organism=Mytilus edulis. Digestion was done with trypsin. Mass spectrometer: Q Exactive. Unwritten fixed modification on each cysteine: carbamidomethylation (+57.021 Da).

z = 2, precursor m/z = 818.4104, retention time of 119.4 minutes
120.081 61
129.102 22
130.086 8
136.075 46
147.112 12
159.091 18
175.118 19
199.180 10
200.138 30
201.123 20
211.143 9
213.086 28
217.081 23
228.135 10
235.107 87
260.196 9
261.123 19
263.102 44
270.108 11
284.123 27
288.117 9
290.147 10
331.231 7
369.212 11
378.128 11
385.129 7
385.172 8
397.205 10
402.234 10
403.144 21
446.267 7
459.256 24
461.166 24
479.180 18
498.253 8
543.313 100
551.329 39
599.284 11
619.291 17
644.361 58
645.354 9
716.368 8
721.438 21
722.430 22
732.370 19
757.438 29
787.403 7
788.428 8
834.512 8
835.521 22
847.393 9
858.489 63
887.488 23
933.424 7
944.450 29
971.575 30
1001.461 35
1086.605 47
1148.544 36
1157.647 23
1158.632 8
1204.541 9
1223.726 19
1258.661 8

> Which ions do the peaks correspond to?
147.112 (y1 +K) | 260.196 (y2 +I) | 331.231 (y3 +A) | 543.313 (y5 +PD) | 644.361 (y6 +T) | 757.438 (y7 +I) | 858.489 (y8 +T) | 971.575 (y9 +L) | 1086.605 (y10 +D) | 1157.647 (y11 +A) | 263.102 (b2 +DF) | 378.128 (b3 +D) | 479.180 (b4 +T) | 129.102 (y1-H2O) | 130.086 (y1-NH3) | 461.166 (b4-H2O) | 235.107 (a2) | 213.086 (internal PD) | 217.081 (internal DT) | 270.108 (internal DTA-H2O) | 284.123 (internal PDA) | 288.117 (internal DTA) | 385.172 (internal TPDA) | 397.205 (internal PDAI) | 403.144 (internal DTAD) | 120.081 (immonium F)

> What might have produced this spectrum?
DFDTADLTITPDAIK
Estimated probability: 0.99
Lower-ranked matches: none close

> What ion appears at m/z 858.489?
m/z 858.489 is labelled y8, which refers to the last 8 residues (TITPDAIK), charge 1+.

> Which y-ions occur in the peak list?
y1, y2, y3, y5, y6, y7, y8, y9, y10 and y11.

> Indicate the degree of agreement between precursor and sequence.
The deviation from the calculated m/z of 818.4092 is +1.4 ppm.